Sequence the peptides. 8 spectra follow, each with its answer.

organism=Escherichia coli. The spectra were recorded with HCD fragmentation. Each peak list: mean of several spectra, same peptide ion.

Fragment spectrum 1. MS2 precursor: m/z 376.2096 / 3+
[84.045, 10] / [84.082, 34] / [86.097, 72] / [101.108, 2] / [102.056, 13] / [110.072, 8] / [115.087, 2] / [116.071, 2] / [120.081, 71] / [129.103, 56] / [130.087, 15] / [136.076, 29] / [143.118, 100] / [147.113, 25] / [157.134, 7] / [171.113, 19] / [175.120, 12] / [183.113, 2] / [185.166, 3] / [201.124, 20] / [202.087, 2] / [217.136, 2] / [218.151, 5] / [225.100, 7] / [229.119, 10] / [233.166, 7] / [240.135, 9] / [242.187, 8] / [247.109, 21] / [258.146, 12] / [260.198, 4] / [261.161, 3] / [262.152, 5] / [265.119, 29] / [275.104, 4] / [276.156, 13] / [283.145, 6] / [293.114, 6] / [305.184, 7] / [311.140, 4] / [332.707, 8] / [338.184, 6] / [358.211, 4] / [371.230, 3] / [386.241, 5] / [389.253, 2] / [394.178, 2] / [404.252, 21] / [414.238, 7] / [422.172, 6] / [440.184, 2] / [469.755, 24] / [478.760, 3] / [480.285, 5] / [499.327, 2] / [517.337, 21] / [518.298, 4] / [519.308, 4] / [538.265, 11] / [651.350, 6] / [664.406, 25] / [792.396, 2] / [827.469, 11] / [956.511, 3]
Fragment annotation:
y1 +K	147.113
y2 +E	276.156
y3 +K	404.252
y4 +L	517.337
y5 +F	664.406
y5 2+	332.707
y6 +Y	827.469
y6 2+	414.238
y7 +E	956.511
y7 2+	478.760
b2 +AV	171.113
y1-H2O	129.103
y1-NH3	130.087
y2-H2O	258.146
y3-H2O	386.241
y4-H2O	499.327
y7-H2O 2+	469.755
a2	143.118
internal VE-CO	201.124
internal VE	229.119
internal FL-CO	233.166
internal LK	242.187
internal FL	261.161
internal EY-CO	265.119
internal EY-H2O	275.104
internal YF-CO	283.145
internal EY	293.114
internal YF	311.140
internal LKE	371.230
internal FLK	389.253
internal EYF-H2O	422.172
internal EYF	440.184
internal FLKE	518.298
Imm-E-H2O	84.045
Imm-K-NH3	84.082
Imm-L/I	86.097
Imm-K	101.108
Imm-E	102.056
Imm-F	120.081
Imm-Y	136.076
Ranking:
#1 AVEYFLKEK (very strong, 99%)
Species: Escherichia coli

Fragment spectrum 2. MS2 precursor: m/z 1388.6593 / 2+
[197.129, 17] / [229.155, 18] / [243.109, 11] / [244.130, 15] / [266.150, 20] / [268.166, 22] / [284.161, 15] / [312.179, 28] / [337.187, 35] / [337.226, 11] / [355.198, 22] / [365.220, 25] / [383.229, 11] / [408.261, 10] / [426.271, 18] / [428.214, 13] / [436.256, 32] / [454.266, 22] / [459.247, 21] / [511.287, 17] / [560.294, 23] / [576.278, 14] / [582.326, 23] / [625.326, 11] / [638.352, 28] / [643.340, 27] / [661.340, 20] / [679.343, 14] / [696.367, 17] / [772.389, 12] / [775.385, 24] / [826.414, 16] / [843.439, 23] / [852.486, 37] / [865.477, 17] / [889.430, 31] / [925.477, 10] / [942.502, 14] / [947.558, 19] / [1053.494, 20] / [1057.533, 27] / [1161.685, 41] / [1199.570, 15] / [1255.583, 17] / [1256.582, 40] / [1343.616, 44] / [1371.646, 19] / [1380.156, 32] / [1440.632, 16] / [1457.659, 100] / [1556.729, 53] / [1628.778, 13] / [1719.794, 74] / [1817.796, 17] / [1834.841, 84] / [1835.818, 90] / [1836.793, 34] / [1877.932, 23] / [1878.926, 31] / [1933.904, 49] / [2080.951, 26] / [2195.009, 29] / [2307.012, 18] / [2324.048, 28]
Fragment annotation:
y2 +HR	312.179
y3 +F	459.247
y4 +T	560.294
y5 +T	661.340
y6 +N	775.385
y7 +N	889.430
y9 +FY	1199.570
y10 +G	1256.582
y11 +S	1343.616
y12 +N	1457.659
y13 +V	1556.729
y14 +Y	1719.794
y16 +VD	1933.904
y17 +F	2080.951
y18 +N	2195.009
b3 +APV	268.166
b4 +S	355.198
b5 +V	454.266
b6 +Q	582.326
b7 +N	696.367
b8 +F	843.439
b9 +V	942.502
b10 +D	1057.533
y5-H2O	643.340
y12-NH3	1440.632
y15-NH3	1817.796
b4-H2O	337.187
b5-H2O	436.256
b7-NH3	679.343
b8-NH3	826.414
b9-NH3	925.477
a5	426.271
precursor-NH3 2+	1380.156
internal PV	197.129
internal QN	243.109
internal PVS-H2O	266.150
internal PVS	284.161
internal PVSV	383.229
internal PVSVQ	511.287
internal PVSVQN	625.326
Ranking:
#1 APVSVQNFVDYVNSGFYNNTTFHR (very strong, 99%)
Species: Escherichia coli

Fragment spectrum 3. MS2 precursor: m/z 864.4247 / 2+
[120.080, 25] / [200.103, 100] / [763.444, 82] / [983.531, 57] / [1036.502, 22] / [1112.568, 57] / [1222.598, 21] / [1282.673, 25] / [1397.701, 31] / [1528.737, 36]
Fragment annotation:
y6	763.444
y8 +GY	983.531
y9 +E	1112.568
y11 +GL	1282.673
y12 +D	1397.701
y13 +M	1528.737
b2 +AQ	200.103
Ranking:
#1 AQMDGLEGYPVYTRK (strong, 90%)
Species: Escherichia coli

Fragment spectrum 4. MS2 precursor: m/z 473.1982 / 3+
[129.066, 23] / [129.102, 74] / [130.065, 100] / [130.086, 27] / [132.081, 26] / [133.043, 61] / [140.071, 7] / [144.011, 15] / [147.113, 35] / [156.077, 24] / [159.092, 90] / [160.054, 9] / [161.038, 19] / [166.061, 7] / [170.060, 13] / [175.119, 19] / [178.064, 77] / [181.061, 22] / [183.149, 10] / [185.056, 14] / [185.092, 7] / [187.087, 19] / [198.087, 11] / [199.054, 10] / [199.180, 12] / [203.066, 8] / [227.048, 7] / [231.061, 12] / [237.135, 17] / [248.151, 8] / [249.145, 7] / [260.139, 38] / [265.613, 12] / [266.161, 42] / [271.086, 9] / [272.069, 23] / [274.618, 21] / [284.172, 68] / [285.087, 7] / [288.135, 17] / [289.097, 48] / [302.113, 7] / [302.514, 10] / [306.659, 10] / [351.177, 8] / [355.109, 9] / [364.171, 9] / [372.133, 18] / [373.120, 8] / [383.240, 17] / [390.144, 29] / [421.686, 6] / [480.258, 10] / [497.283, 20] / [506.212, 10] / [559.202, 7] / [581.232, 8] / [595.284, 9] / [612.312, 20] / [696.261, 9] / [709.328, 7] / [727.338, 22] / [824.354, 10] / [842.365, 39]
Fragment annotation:
y1 +K	147.113
y2 +H	284.172
y3 +V	383.240
y4 +N	497.283
y4 2+	249.145
y5 +D	612.312
y5 2+	306.659
y6 +D	727.338
y6 2+	364.171
y7 +D	842.365
y7 2+	421.686
b2 +C[Carbamidomethyl]Q	289.097
b3 +T	390.144
y1-H2O	129.102
y1-NH3	130.086
y2-H2O	266.161
y4-NH3	480.258
y5-NH3	595.284
y6-H2O	709.328
y7-H2O	824.354
y8-NH3 2+	506.212
b2-H2O	271.086
b2-NH3	272.069
b3-H2O	372.133
b3-NH3	373.120
b4-NH3	559.202
a1	133.043
internal DD-CO	203.066
internal DD	231.061
internal VH	237.135
internal TW-CO	260.139
internal TW	288.135
internal WD	302.113
internal NVH	351.177
Imm-W	159.092
Ranking:
#1 C[Carbamidomethyl]QTWDDDNVHK (very strong, 99%)

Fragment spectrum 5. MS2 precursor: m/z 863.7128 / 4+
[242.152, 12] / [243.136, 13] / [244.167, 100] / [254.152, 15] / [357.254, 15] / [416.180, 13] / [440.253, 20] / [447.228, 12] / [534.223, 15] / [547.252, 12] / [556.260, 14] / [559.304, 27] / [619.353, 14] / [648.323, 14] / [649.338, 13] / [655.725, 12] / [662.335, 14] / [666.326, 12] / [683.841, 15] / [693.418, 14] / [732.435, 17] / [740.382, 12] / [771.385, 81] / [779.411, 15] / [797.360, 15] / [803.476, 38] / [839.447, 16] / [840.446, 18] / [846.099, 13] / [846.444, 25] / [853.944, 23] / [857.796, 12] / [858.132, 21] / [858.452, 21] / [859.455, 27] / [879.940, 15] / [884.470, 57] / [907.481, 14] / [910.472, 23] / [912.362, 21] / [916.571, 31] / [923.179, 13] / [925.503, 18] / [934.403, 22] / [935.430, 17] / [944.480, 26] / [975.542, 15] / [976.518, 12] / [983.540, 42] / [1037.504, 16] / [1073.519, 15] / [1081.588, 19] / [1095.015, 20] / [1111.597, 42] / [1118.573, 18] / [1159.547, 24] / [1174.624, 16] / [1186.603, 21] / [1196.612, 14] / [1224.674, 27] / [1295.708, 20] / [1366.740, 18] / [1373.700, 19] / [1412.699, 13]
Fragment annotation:
y2 +PK	244.167
y3 +I	357.254
y5 +FD	619.353
y6 +L	732.435
y7 +A	803.476
y8 +L	916.571
b4	416.180
b6 +LH	666.326
b7 +L	779.411
b9 +MY	1073.519
b10 +L	1186.603
b11 2+ +H	662.335
b22 3+	846.099
b24 3+ +LA	907.481
b6-H2O	648.323
precursor-NH3 4+	859.455
internal ALFD	447.228
b22 3+ isotope	846.444
Ranking:
#1 ATNELHLMYLHATDKVLKDDNLLALFDIPK (strong, 90%)
Species: Escherichia coli

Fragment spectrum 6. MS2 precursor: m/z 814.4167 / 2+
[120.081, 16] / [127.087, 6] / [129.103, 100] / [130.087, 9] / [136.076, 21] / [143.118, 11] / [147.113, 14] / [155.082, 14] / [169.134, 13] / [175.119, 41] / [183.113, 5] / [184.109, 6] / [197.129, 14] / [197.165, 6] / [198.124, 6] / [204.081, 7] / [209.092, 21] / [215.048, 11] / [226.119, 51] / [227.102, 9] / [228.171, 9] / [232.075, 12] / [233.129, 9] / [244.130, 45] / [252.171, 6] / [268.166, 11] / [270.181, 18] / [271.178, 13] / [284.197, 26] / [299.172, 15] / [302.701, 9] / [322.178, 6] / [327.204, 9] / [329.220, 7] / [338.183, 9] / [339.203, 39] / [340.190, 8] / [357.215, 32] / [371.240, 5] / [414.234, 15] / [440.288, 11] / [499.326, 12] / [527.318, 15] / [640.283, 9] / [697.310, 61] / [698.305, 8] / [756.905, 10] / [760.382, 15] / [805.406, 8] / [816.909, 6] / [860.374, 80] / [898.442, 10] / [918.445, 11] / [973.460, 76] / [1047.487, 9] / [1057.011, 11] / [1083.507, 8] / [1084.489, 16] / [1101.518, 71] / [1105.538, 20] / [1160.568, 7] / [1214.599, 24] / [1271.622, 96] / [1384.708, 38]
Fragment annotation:
y1 +R	175.119
y2 +Y	338.183
y5 +GMN	640.283
y6 +G	697.310
y7 +Y	860.374
y8 +L	973.460
y9 +Q	1101.518
y10 +L	1214.599
y11 +G	1271.622
y12 +L	1384.708
y13 2+ +K	756.905
b2 +DK	244.130
b3 +L	357.215
b4 +G	414.234
b5 +L	527.318
y9-NH3	1084.489
b2-H2O	226.119
b2-NH3	227.102
b3-H2O	339.203
b3-NH3	340.190
a3	329.220
a5	499.326
precursor-H2O 2+	805.406
internal LGL	284.197
internal GLQ	299.172
Imm-Y	136.076
y6 isotope	698.305
Ranking:
#1 DKLGLQLYGGMNYR (very strong, 99%)

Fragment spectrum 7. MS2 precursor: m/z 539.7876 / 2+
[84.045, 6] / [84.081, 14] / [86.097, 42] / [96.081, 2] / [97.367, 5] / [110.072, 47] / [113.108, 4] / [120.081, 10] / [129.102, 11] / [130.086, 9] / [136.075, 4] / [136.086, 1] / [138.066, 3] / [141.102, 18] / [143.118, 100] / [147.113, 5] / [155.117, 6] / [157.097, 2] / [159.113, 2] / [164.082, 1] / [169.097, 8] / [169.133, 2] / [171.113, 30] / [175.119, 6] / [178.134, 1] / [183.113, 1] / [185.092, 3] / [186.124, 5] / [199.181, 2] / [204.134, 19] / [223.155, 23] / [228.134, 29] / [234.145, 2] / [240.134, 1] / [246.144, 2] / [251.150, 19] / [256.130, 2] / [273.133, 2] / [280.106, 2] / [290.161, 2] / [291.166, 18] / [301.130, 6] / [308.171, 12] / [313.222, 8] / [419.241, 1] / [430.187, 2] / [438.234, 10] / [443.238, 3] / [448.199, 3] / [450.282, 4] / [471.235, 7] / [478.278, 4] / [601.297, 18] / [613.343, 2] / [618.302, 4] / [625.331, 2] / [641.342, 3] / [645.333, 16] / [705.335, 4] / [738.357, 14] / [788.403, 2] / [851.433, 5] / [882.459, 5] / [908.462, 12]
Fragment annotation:
y2 +KG	204.134
y3 +S	291.166
y4 +F	438.234
y5 +Y	601.297
y6 +H	738.357
y7 +L	851.433
y8 +G	908.462
b2 +AV	171.113
b3 +G	228.134
b5 +LH	478.278
b6 +Y	641.342
b7 +F	788.403
y2-H2O	186.124
a2	143.118
a5	450.282
a6	613.343
internal VG-CO	129.102
internal VG	157.097
internal LH-CO	223.155
internal LH	251.150
internal HY-CO	273.133
internal HY	301.130
internal GLH	308.171
internal HYF	448.199
internal GLHY	471.235
Imm-K-NH3	84.081
Imm-L/I	86.097
Imm-H	110.072
Imm-F	120.081
Imm-Y	136.075
Ranking:
#1 AVGLHYFSKG (very strong, 99%)
Species: Escherichia coli

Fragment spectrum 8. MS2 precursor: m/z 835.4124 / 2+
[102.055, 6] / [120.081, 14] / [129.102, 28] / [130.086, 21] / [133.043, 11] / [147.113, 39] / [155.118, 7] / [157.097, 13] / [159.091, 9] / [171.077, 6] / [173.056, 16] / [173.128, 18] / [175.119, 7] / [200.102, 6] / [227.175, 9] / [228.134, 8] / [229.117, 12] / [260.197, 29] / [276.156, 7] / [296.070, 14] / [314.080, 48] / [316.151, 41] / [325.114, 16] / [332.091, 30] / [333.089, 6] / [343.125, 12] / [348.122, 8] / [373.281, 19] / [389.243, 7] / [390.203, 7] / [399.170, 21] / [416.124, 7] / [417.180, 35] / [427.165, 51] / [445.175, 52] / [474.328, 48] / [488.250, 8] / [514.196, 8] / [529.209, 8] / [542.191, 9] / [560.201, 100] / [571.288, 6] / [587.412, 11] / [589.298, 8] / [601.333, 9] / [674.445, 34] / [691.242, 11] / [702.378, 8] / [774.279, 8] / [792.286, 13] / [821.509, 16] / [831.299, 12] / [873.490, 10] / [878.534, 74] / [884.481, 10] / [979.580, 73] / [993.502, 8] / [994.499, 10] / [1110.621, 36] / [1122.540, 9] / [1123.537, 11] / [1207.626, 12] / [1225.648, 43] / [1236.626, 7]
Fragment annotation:
y1 +K	147.113
y2 +L	260.197
y3 +L	373.281
y4 +T	474.328
y5 +I	587.412
y6 +S	674.445
y7 +F	821.509
y8 +G	878.534
y9 +T	979.580
y10 +M	1110.621
y11 +D	1225.648
b3 +C[Pyro-carbamidomethyl]TS	332.091
b4 +L	445.175
b5 +D	560.201
b6 +M	691.242
b7 +T	792.286
y1-H2O	129.102
y1-NH3	130.086
b3-H2O	314.080
b4-H2O	427.165
b5-H2O	542.191
b7-H2O	774.279
b8-H2O	831.299
a4	417.180
internal LL	227.175
internal LD	229.117
internal SLD	316.151
internal DMT	348.122
Imm-F	120.081
b3 isotope	333.089
Ranking:
#1 C[Pyro-carbamidomethyl]TSLDMTGFSITLLK (very strong, 99%)
Species: Escherichia coli